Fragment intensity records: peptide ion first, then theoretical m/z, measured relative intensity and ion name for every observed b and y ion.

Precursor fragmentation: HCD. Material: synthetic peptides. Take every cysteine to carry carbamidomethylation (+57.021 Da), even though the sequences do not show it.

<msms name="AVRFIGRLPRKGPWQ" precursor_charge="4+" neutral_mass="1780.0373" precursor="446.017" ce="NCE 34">
<peakList>
  <Peak x="147.076" intensity="43" annotation="y1"/>
  <Peak x="171.113" intensity="5" annotation="b2"/>
  <Peak x="327.214" intensity="6" annotation="b3"/>
  <Peak x="333.156" intensity="2" annotation="y2"/>
  <Peak x="389.580" intensity="5" annotation="b10^3+"/>
  <Peak x="400.748" intensity="18" annotation="b7^2+"/>
  <Peak x="432.279" intensity="7" annotation="b11^3+"/>
  <Peak x="451.286" intensity="10" annotation="b12^3+"/>
  <Peak x="457.290" intensity="6" annotation="b8^2+"/>
  <Peak x="474.282" intensity="20" annotation="b4"/>
  <Peak x="483.637" intensity="28" annotation="b13^3+"/>
  <Peak x="537.651" intensity="2" annotation="y13^3+"/>
  <Peak x="545.663" intensity="100" annotation="b14^3+"/>
  <Peak x="583.867" intensity="4" annotation="b10^2+"/>
  <Peak x="587.366" intensity="3" annotation="b5"/>
  <Peak x="597.846" intensity="2" annotation="y10^2+"/>
  <Peak x="644.388" intensity="2" annotation="b6"/>
  <Peak x="724.952" intensity="9" annotation="b13^2+"/>
</peakList>
</msms>

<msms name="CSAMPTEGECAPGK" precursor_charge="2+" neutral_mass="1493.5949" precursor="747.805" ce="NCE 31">
<peakList>
  <Peak x="204.134" intensity="3" annotation="y2"/>
  <Peak x="248.070" intensity="17" annotation="b2"/>
  <Peak x="301.187" intensity="20" annotation="y3"/>
  <Peak x="319.107" intensity="95" annotation="b3"/>
  <Peak x="372.224" intensity="4" annotation="y4"/>
  <Peak x="450.148" intensity="7" annotation="b4"/>
  <Peak x="523.235" intensity="12" annotation="y10^2+"/>
  <Peak x="532.255" intensity="6" annotation="y5"/>
  <Peak x="588.755" intensity="3" annotation="y11^2+"/>
  <Peak x="718.319" intensity="9" annotation="y7"/>
  <Peak x="847.361" intensity="6" annotation="y8"/>
  <Peak x="948.409" intensity="7" annotation="y9"/>
  <Peak x="1045.462" intensity="100" annotation="y10"/>
  <Peak x="1176.502" intensity="11" annotation="y11"/>
  <Peak x="1247.539" intensity="7" annotation="y12"/>
</peakList>
</msms>

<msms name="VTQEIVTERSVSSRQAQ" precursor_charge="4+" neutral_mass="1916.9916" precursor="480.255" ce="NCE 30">
<peakList>
  <Peak x="147.076" intensity="29" annotation="y1"/>
  <Peak x="218.114" intensity="3" annotation="y2"/>
  <Peak x="329.182" intensity="5" annotation="b3"/>
  <Peak x="458.225" intensity="13" annotation="b4"/>
  <Peak x="502.273" intensity="4" annotation="y4"/>
  <Peak x="509.773" intensity="4" annotation="y9^2+"/>
  <Peak x="524.950" intensity="7" annotation="b14^3+"/>
  <Peak x="567.636" intensity="17" annotation="b15^3+"/>
  <Peak x="571.309" intensity="35" annotation="b5"/>
  <Peak x="572.304" intensity="14" annotation="b10^2+"/>
  <Peak x="573.299" intensity="13" annotation="y15^3+"/>
  <Peak x="574.294" intensity="13" annotation="y10^2+"/>
  <Peak x="589.305" intensity="7" annotation="y5"/>
  <Peak x="591.315" intensity="38" annotation="b16^3+"/>
  <Peak x="621.838" intensity="3" annotation="b11^2+"/>
  <Peak x="624.818" intensity="100" annotation="y11^2+"/>
  <Peak x="670.377" intensity="3" annotation="b6"/>
  <Peak x="674.352" intensity="13" annotation="y12^2+"/>
  <Peak x="676.337" intensity="5" annotation="y6"/>
  <Peak x="730.894" intensity="4" annotation="y13^2+"/>
  <Peak x="786.921" intensity="7" annotation="b14^2+"/>
  <Peak x="795.416" intensity="4" annotation="y14^2+"/>
</peakList>
</msms>

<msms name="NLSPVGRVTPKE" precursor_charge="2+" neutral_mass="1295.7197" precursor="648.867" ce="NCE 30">
<peakList>
  <Peak x="228.134" intensity="93" annotation="b2"/>
  <Peak x="276.155" intensity="3" annotation="y2"/>
  <Peak x="315.166" intensity="31" annotation="b3"/>
  <Peak x="373.208" intensity="35" annotation="y3"/>
  <Peak x="474.256" intensity="3" annotation="y4"/>
  <Peak x="491.788" intensity="50" annotation="y9^2+"/>
  <Peak x="511.287" intensity="2" annotation="b5"/>
  <Peak x="535.304" intensity="59" annotation="y10^2+"/>
  <Peak x="591.846" intensity="7" annotation="y11^2+"/>
  <Peak x="786.447" intensity="11" annotation="y7"/>
  <Peak x="823.478" intensity="3" annotation="b8"/>
  <Peak x="885.515" intensity="4" annotation="y8"/>
  <Peak x="924.526" intensity="36" annotation="b9"/>
  <Peak x="982.568" intensity="100" annotation="y9"/>
  <Peak x="1069.600" intensity="60" annotation="y10"/>
</peakList>
</msms>